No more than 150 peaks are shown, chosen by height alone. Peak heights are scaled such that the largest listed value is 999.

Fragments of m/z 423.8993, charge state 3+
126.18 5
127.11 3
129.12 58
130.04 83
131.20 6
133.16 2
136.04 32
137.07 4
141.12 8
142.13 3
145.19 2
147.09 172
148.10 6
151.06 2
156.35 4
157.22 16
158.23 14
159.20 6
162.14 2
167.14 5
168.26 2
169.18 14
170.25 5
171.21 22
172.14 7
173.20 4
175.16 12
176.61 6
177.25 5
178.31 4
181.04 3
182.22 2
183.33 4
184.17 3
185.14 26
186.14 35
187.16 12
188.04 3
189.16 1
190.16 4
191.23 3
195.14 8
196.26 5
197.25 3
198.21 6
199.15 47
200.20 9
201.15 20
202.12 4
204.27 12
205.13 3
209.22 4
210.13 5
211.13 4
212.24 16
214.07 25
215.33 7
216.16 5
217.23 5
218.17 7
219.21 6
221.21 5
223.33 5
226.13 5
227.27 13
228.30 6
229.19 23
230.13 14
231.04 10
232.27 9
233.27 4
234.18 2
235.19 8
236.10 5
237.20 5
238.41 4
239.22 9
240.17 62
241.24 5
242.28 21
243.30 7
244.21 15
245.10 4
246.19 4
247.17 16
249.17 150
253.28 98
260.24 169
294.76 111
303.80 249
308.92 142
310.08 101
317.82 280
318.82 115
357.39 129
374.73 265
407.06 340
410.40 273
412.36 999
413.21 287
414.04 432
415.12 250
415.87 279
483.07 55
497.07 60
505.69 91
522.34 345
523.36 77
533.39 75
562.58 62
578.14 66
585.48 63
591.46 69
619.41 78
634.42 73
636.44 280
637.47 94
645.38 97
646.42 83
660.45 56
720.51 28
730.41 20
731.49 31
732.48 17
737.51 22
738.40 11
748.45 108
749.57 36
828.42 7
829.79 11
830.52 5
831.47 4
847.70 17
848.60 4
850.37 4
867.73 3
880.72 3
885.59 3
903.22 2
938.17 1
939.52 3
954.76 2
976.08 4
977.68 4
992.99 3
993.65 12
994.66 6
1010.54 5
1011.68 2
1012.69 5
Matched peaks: 522.34 y4, 636.44 y5, 317.82 b5++, 374.73 b6++, 147.09 y1, 260.24 y2, 308.92 b5-H2O++, 748.45 b6, 637.47 y5 isotope, 505.69 b8++, 130.04 y1-NH3, 619.41 y5-NH3, 523.36 y4 isotope, 533.39 b4, 634.42 b5, 240.17 b2-NH3, 749.57 b6 isotope, 136.04 imm. Y, 229.19 a2, 737.51 y6, 242.28 y2-H2O, 730.41 b6-H2O, 738.40 y6 isotope
ID: [Carbamidomethyl]-AKEFTNVYIK - likely, 65% or AK[Carbamidomethyl]EFTNVYIK - unlikely, 5%
Measured neutral mass: 1268.676 Da

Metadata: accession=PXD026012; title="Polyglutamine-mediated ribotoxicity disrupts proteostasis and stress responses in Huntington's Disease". Species in the dataset: Homo sapiens and Mus musculus. The sample: method: CID, ion trap MS/MS peak list (MaxQuant). Enzyme used for proteolysis: trypsin. Fragment masses are of low resolution, good to about 0.5 m/z.